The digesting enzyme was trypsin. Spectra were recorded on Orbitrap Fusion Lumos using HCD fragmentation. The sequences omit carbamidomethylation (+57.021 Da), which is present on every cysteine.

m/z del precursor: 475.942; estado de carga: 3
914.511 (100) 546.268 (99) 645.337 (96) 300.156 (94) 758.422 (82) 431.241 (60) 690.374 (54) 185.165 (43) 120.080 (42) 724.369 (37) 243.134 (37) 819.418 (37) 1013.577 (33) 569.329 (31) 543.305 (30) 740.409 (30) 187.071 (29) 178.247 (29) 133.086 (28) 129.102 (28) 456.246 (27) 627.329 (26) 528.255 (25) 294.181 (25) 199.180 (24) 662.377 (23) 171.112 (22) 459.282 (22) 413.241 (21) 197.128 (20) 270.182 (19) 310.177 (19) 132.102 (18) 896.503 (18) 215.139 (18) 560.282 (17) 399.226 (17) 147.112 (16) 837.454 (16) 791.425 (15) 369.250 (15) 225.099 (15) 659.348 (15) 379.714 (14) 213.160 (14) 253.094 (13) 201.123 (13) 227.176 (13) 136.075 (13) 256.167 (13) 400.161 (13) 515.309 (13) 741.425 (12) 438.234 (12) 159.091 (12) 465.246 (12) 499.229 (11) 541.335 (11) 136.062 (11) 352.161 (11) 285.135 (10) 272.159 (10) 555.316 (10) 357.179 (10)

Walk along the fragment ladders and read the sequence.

The precursor, m/z 475.942 with charge state 3+, has neutral mass 1424.804 Da.

The y series is read from the C-terminus and starts from water plus a proton (19.018):
y1 147.112: +128.094 = K
y2 294.181: +147.069 = F
y3 431.241: +137.060 = H
y4 546.268: +115.027 = maybe D
y5 645.337: +99.069 = V
y6 758.422: +113.085 = L/I
y(n) 914.511: +156.089 = a gap, perhaps R, or G + V
y(n) 1013.577: +99.066 = V
The gap from the last y ion to the whole peptide (MH+) is 412.23, which corresponds to a stretch that the mass alone does not identify

Series: b; read from: N-terminus; start: a proton (1.007):
b2 171.112: +170.105 = a gap, perhaps A + V, or G + L/I
b3 300.156: +129.044 = E
b4 413.241: +113.085 = L/I
b(n) 569.329: +156.088 = a gap, perhaps R, or G + V

The complement of y 914.511 lies 57.02 from b 569.329: G
The complement of y 758.422 lies 99.07 from b 569.329: V

Sequence with mass gaps: (170.105 Da)ELVGVLV(115.027 Da)HFK. Leu and Ile weigh the same, so both are written L.

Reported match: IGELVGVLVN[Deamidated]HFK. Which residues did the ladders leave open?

IG accounts for the 170.105 gap (calc. 170.106).
N[Deamidated] accounts for the 115.027 gap (calc. 115.027).
The whole peptide comes to 1424.803 Da, against 1424.804 measured.

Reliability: secure, 99%
Assignments:
120.080 F immonium
129.102 y1-H2O+
147.112 y1+
171.112 b2+
185.165 int. LV-CO
187.071 int. GE
213.160 int. LV
215.139 int. EL-CO
225.099 int. N[Deamidated]H-CO
243.134 int. EL
253.094 int. N[Deamidated]H
256.167 int. VGV
270.182 int. LVG
272.159 a3+
285.135 int. HF
294.181 y2+
300.156 b3+
352.161 int. VN[Deamidated]H
369.250 int. LVGV
379.714 y6++
399.226 int. GELV
400.161 int. N[Deamidated]HF
413.241 b4+
431.241 y3+
465.246 int. LVN[Deamidated]H
499.229 int. VN[Deamidated]HF
528.255 y4-H2O+
541.335 a6+
546.268 y4+
569.329 b6+
645.337 y5+
758.422 y6+
914.511 y8+
1013.577 y9+